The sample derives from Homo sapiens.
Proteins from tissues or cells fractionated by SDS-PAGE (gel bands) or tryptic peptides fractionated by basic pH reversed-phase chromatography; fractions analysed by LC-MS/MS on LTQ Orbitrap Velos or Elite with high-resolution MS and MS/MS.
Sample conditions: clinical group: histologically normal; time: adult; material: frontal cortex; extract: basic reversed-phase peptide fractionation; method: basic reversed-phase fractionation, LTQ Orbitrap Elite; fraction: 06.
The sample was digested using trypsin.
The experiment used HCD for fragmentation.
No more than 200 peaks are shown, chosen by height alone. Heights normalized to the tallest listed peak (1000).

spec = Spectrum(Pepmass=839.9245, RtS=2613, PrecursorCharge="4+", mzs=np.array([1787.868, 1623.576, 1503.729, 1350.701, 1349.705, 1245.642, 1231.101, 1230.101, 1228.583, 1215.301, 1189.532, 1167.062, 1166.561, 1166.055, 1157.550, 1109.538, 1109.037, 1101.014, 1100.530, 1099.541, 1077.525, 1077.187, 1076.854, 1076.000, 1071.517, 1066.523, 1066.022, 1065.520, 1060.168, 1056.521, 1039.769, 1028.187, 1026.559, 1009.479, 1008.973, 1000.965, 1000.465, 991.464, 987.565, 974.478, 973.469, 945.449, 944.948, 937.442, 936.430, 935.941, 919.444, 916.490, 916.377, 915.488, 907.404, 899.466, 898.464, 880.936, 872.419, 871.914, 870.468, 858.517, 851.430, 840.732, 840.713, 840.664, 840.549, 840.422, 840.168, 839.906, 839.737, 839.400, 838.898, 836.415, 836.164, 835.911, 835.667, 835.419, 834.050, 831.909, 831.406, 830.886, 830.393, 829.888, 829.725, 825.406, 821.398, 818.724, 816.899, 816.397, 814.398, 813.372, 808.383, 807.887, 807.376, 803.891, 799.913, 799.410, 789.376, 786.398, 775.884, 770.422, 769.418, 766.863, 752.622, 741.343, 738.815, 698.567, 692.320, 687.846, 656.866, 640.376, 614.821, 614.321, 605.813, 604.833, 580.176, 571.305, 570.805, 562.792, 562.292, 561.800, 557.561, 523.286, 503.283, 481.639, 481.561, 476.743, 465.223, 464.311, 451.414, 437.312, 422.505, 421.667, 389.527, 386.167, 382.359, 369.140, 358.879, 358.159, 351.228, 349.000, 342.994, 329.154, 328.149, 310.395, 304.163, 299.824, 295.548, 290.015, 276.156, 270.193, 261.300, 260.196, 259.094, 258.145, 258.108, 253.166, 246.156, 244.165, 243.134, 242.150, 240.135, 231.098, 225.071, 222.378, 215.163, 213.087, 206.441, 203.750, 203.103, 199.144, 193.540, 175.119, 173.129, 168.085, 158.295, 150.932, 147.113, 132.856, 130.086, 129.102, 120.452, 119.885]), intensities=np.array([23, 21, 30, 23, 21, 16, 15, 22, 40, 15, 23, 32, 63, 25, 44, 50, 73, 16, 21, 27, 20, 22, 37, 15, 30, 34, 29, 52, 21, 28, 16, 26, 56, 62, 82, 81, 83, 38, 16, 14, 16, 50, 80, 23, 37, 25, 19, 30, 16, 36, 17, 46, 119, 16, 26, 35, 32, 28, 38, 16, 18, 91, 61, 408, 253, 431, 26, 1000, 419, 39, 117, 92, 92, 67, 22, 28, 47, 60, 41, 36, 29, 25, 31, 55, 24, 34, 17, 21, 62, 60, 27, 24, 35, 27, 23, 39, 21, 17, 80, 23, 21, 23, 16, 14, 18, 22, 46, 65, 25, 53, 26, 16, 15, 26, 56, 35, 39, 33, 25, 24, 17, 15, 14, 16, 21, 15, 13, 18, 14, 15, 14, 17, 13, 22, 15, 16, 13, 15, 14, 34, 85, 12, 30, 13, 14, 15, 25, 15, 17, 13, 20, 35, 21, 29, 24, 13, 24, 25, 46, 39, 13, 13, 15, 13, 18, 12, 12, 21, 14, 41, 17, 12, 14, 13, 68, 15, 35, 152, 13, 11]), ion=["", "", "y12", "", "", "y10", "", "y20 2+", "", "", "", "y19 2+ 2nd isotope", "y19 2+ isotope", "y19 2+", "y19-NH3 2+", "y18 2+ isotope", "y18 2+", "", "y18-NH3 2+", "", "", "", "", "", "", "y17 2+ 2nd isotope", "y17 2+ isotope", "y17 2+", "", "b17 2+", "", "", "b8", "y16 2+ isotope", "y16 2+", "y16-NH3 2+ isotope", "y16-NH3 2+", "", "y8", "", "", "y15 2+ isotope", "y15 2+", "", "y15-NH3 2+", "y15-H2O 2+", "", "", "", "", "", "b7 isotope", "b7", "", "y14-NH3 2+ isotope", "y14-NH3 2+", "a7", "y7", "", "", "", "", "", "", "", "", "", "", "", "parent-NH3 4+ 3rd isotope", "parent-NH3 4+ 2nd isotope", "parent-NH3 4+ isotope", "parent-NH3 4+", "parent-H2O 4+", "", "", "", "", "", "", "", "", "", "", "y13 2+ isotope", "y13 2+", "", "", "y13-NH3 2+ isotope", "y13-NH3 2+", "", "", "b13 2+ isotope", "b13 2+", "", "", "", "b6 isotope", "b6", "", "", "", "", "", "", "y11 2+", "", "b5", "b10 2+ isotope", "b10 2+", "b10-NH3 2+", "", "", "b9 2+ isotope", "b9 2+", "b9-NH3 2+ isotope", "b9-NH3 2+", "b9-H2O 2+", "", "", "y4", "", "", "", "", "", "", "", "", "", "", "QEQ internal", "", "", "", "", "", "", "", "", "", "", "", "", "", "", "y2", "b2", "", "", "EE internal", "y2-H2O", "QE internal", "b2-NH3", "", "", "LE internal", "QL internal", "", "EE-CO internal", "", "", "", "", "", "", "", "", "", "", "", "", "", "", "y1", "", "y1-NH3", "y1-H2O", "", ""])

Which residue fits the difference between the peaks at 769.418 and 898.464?
Gap of 129.046 observed, consistent with residue mass 129.043 for glutamate (E).

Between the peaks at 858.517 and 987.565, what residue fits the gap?
The interval measures 129.048 and matches glutamate (E), residue mass 129.043.

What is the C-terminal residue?
The residue is lysine (K).

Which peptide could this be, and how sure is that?
IRQLEEEKNSLQEQQEEEEEARKNLEK [strong]